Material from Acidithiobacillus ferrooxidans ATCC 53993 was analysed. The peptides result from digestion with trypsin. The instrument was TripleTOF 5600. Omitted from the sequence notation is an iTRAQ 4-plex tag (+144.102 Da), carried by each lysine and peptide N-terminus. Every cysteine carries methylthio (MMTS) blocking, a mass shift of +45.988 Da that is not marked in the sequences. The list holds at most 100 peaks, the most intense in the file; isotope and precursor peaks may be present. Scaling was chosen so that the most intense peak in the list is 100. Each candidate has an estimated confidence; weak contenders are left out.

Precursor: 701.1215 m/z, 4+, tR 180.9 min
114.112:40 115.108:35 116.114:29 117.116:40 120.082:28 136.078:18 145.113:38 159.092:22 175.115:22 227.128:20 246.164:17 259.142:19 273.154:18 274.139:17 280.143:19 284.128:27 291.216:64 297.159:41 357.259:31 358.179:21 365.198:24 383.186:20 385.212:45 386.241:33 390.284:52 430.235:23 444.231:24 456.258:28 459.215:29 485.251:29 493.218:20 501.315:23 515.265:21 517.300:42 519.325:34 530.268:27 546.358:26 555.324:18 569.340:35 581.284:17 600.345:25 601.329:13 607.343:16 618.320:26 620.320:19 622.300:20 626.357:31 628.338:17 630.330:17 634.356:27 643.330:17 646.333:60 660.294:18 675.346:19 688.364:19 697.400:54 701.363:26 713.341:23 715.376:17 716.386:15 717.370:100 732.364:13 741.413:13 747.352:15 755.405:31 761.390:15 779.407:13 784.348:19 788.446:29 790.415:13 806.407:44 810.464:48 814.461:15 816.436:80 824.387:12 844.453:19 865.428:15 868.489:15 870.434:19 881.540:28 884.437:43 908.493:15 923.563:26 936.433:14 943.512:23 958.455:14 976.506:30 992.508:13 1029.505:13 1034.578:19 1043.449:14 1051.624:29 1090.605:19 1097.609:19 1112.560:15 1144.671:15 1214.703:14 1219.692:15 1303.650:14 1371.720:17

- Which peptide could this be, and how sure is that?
  LMQEAVPEGVGAMAAIIGLGDDEVK - confident

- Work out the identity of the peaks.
  tag reporter = 114.112; tag reporter = 115.108; tag reporter = 116.114; tag reporter = 117.116; y1 = 291.216; y2 = 390.284; y3-H2O = 501.315; b3 = 517.300; y3 = 519.325; b4-H2O = 628.338; y4 = 634.356; b4 = 646.333; b5 = 717.370; y5-NH3 = 732.364; a6 = 788.446; y6 = 806.407; b6 = 816.436; y8 = 976.506

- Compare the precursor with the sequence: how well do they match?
  From the calculated m/z, 701.1221, an error of -0.9 ppm follows.

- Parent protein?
  Malonyl CoA-acyl carrier protein transacylase (fabD, A0A2W1KDI2), residues 121 to 145.